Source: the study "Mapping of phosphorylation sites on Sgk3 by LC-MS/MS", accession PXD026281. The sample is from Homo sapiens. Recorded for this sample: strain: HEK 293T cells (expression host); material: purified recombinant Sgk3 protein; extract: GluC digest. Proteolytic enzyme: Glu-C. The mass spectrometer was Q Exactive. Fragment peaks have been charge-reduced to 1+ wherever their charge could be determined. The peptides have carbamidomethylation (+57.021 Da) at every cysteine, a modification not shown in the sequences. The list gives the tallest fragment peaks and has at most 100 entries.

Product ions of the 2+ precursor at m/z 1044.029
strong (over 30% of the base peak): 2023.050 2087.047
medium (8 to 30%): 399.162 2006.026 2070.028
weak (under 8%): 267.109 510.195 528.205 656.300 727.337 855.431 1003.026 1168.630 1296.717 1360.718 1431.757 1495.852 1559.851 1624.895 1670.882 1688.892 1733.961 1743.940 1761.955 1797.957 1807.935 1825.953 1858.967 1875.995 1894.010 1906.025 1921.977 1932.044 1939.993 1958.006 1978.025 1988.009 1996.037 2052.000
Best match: ARLQISM[Oxidation]CQKKAKEHNE, probability 0.90
Modifications: oxidation on M7
Formula: C85H147N29O28S2
Bonds covered: 7 of 16
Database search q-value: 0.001
From protein: Peptidyl-prolyl cis-trans isomerase FKBP5 (FKBP5, Q13451)
Protein's organism: Homo sapiens
Termini: one end was not made by the enzyme
Stretches of unproven order: A1-K10
Peak identities:
399.16	y3
528.21	y4
656.30	y5
727.34	y6
855.43	y7
1360.72	b11
1431.76	b12
1559.85	b13
1688.89	b14
1825.95	b15
1939.99	b16
510.20	y4-H2O
1168.63	b10-CH4SO
1296.72	b11-CH4SO
1495.85	b13-CH4SO
1624.90	b14-CH4SO
1670.88	b14-H2O
1761.96	b15-CH4SO
1807.94	b15-H2O
1876.00	b16-CH4SO
1921.98	b16-H2O
1797.96	a15
2087.05	prec